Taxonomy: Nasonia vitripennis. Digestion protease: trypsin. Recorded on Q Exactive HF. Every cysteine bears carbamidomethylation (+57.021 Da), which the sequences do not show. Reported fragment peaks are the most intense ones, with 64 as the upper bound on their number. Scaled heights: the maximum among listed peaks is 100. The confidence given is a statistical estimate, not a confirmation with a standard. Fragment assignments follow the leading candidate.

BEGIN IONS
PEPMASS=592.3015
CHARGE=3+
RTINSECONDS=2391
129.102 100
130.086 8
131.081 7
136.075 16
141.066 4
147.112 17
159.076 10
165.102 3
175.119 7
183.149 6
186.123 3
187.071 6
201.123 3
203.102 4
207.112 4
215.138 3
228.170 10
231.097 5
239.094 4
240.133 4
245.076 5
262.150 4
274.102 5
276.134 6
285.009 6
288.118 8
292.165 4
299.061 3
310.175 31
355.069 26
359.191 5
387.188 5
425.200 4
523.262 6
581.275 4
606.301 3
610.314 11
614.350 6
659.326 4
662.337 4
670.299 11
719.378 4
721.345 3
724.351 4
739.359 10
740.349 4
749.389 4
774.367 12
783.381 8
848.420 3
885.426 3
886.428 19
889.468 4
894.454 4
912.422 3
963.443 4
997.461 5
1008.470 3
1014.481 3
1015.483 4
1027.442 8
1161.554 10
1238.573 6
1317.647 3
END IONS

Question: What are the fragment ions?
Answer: {"147.112": "y1", "310.175": "y2", "425.200": "y3", "610.314": "y5", "739.359": "y6", "886.428": "y7", "1014.481": "y8", "1161.554": "y9", "581.275": "y9(2+)", "1317.647": "y11", "659.326": "y11(2+)", "774.367": "y13(2+)", "228.170": "b2", "614.350": "b6", "889.468": "b8", "129.102": "y1-H2O", "130.086": "y1-NH3", "292.165": "y2-H2O", "721.345": "y6-H2O", "997.461": "y8-NH3", "724.351": "b13-H2O(2+)", "288.118": "internal TEG", "359.191": "internal KTE", "387.188": "internal TEGV", "136.075": "immonium Y", "1015.483": "y8 isotope"}

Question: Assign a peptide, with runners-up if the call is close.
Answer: VKTEGVFQFEGKDYK
Chance of being right: 90%
Likely co-fragmented peptide: SADELM[+15.9949]NFSR [z=2] - b2 159.076, y1 175.119, y2 262.150, b3 274.102, y4 523.262, y5 670.299, y6 783.381, y7 912.422, y8 1027.442